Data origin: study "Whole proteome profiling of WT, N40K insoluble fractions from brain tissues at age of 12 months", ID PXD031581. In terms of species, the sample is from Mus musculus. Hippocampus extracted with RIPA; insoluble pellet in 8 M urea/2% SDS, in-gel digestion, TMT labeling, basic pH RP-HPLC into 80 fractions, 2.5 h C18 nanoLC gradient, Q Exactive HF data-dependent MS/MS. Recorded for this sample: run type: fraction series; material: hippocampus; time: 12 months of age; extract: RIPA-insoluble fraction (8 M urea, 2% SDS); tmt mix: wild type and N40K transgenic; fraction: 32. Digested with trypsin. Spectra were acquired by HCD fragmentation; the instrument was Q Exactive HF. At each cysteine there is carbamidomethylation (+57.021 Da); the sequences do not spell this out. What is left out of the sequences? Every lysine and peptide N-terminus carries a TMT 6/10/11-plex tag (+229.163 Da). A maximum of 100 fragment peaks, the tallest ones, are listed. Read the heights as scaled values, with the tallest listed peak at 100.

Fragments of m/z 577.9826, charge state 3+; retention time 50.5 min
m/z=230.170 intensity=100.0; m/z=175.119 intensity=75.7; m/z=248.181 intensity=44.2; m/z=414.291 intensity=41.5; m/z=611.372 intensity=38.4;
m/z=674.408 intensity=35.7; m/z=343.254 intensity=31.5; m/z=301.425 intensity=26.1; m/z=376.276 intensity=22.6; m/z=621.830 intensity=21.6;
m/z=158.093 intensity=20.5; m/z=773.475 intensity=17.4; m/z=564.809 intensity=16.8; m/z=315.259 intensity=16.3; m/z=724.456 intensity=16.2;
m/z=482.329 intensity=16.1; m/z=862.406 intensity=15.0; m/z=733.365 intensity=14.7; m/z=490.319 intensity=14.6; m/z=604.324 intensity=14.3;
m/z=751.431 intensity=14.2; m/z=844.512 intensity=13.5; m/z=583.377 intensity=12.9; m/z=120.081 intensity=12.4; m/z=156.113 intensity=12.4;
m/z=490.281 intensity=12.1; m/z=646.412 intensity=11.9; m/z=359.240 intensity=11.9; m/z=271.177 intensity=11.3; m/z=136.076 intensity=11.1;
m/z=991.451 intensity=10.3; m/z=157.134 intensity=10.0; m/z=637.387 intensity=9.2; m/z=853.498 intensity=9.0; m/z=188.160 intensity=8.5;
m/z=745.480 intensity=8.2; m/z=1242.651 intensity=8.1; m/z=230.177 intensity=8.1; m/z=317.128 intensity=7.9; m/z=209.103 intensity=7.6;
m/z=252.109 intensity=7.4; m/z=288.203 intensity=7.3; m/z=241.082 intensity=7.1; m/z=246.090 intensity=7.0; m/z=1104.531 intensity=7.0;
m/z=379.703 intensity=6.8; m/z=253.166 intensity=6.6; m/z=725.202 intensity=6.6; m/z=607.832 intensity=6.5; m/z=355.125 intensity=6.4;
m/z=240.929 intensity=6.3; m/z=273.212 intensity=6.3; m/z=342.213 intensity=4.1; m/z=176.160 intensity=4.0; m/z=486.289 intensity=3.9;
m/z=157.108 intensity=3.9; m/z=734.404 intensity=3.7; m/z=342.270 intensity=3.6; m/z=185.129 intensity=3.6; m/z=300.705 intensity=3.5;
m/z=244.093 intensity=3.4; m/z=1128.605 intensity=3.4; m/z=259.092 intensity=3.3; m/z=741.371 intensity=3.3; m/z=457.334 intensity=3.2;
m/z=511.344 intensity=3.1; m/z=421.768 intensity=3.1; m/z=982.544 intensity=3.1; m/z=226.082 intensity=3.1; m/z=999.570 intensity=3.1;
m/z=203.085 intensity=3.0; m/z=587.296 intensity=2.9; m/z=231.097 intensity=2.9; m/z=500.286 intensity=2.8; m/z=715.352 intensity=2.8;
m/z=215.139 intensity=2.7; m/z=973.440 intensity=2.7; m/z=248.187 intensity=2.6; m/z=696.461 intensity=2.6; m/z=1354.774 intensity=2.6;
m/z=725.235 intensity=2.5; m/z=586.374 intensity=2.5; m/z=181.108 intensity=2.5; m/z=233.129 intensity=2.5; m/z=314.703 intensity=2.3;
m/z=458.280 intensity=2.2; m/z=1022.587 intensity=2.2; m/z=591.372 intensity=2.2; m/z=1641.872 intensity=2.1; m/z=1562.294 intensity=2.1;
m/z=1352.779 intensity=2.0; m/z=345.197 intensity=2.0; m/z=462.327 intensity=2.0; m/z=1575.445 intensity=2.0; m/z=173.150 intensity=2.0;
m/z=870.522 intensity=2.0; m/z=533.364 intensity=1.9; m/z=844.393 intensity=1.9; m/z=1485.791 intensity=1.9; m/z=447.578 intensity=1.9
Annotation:
175.119	y1 +R
288.203	y2 +L
359.240	y3 +A
490.281	y4 +M
604.324	y5 +N
733.365	y6 +E
862.406	y7 +E
991.451	y8 +E
1104.531	y9 +L
343.254	b1 +L
314.703	b3^2 +RE
870.522	b5 +LE
999.570	b6 +E
500.286	b6^2
1128.605	b7 +E
564.809	b7^2
1242.651	b8 +N
621.830	b8^2
157.108	y1-H2O
158.093	y1-NH3
271.177	y2-NH3
342.213	y3-NH3
587.296	y5-NH3
715.352	y6-H2O
844.393	y7-H2O
973.440	y8-H2O
482.329	b2-NH3
611.372	b3-NH3
724.456	b4-NH3
853.498	b5-NH3
982.544	b6-NH3
315.259	a1
317.128	int. NMA
230.170	tag ion
Leading candidate: LRELEEENMALR
How sure: very strong
Modified residues: only the fixed ones | Chemical formula: C70[13C]4H127N20[15N]O24S | Mass error: +4.1 ppm | Bond coverage: 10 of 11 | Species: Mus musculus | Order not fixed by the main ion series: R2-E3